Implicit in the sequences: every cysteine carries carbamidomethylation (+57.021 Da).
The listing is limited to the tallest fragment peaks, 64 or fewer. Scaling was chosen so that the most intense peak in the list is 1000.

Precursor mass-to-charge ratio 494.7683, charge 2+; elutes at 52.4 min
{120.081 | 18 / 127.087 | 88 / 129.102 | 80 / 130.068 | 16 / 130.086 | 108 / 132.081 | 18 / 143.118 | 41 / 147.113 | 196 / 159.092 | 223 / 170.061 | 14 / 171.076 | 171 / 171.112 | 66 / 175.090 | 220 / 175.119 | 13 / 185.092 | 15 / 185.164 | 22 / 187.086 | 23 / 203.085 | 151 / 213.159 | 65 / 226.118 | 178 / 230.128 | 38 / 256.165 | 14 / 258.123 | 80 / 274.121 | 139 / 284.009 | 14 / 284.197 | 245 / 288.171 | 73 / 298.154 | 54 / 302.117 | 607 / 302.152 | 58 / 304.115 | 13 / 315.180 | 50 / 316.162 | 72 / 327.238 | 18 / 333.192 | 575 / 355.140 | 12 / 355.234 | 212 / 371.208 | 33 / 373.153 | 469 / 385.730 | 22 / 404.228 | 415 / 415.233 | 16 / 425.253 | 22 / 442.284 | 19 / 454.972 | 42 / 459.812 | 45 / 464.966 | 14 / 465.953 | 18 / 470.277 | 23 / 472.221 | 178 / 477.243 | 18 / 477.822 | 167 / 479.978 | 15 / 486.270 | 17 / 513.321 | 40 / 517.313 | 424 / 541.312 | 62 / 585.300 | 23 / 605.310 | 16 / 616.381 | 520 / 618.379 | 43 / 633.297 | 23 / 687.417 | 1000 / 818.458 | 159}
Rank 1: (+42.01)-GAMAVLAWK
Certainty: 99%
Mods: acetylation on the N-terminus
Elemental formula: C46H73N11O11S
Monoisotopic mass: 987.5212 Da
Precursor error: +0.9 ppm
Explained intensity: 85%
Source protein: Alpha-N-acetylneuraminide alpha-2,8-sialyltransferase (ST8SIA1, Q92185)
Species: Homo sapiens
Order not shown by the fragments: G1-A2
Explained peaks: 147.11 (y1) | 333.19 (y2) | 404.23 (y3) | 517.31 (y4) | 616.38 (y5) | 687.42 (y6) | 818.46 (y7) | 171.08 (b2) | 302.12 (b3) | 373.15 (b4) | 472.22 (b5) | 585.30 (b6) | 129.10 (y1-H2O) | 130.09 (y1-NH3) | 315.18 (y2-H2O) | 316.16 (y2-NH3) | 355.14 (b4-H2O) | 274.12 (a3) | 143.12 (int AV-CO) | 171.11 (int AV) | 175.09 (int AM-CO) | 185.16 (int VL-CO) | 203.09 (int AM) | 213.16 (int VL) | 230.13 (int AW-CO) | 258.12 (int AW) | 284.20 (int AVL) | 302.15 (int MAV) | 355.23 (int AVLA) | 371.21 (int LAW) | 470.28 (int VLAW) | 159.09 (immonium W)

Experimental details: Origin (species): Homo sapiens. For digestion, trypsin was used. Peptide fragmentation: HCD.